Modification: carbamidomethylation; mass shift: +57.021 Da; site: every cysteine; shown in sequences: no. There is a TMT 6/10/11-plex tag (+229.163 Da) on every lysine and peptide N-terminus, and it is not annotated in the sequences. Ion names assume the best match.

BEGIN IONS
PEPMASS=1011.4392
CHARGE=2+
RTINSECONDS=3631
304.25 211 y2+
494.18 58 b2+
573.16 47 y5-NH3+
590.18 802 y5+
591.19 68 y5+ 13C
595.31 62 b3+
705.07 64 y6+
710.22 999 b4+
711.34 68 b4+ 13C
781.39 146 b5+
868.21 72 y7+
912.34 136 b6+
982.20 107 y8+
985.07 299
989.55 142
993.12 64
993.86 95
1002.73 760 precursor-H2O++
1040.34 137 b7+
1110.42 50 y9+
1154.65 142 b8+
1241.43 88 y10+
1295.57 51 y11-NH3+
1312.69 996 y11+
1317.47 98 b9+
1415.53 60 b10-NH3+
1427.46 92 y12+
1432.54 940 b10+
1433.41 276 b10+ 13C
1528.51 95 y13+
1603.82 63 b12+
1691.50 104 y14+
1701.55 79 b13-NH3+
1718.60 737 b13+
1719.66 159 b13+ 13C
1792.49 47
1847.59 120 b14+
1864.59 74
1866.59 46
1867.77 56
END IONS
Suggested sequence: TYTDAMQNYN[Deamidated]GNDER
Reliability: confident
Calculated mass: 2020.8635 Da
Explained intensity: 91%
Cleavages seen: 13 of 14
Species: Mus musculus
Neutral mass: 2020.864 Da

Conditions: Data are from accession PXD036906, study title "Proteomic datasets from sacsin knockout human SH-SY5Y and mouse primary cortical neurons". Sample origin: Mus musculus. The peptides result from digestion with trypsin. Fragmentation technique: CID. The fragment scans are low resolution (about ±0.5 m/z).